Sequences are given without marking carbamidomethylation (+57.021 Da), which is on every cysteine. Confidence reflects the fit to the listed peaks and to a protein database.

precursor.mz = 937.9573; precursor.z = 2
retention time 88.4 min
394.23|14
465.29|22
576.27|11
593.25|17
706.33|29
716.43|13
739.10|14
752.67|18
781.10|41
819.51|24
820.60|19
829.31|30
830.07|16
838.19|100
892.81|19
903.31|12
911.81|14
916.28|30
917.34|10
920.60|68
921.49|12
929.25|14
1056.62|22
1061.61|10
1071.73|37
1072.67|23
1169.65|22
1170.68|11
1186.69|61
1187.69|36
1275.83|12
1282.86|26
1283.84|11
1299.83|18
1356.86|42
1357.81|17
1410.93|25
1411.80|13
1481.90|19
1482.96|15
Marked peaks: {"394.23": "y3 +SCK", "465.29": "y4 +A", "593.25": "y5 +Q", "819.51": "y7 +IL", "1071.73": "y9 +HD", "1186.69": "y10 +D", "1299.83": "y11 +I", "1356.86": "y12 +G", "752.67": "y13(2+) +F", "781.10": "y14(2+) +G", "838.19": "y15(2+) +N", "576.27": "b6", "1056.62": "b10", "1169.65": "b11 +I", "1282.86": "b12 +L", "1410.93": "b13 +Q", "1481.90": "b14 +A", "829.31": "y15-H2O(2+)", "706.33": "y6 or b13(2+)", "929.25": "parent-H2O(2+)", "1072.67": "y9 iso1", "1170.68": "b11 iso1", "1187.69": "y10 iso1", "1283.84": "b12 iso1", "1357.81": "y12 iso1", "1411.80": "b13 iso1", "1482.96": "b14 iso1"}
Proposed peptides:
#1 TVNGFGIDHDILQASCK | 99%
Precursor mass error: +0.4 ppm
Matched intensity: 74%
Measured neutral mass: 1873.900 Da

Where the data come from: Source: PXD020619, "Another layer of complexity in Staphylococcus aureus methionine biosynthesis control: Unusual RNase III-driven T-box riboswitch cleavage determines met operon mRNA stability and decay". The sample was obtained from Staphylococcus aureus subsp. aureus str. Newman. Proteins were subjected to digestion with trypsin. Precursor fragmentation: CID. Low-resolution MS/MS; allow 0.5 m/z on fragment masses.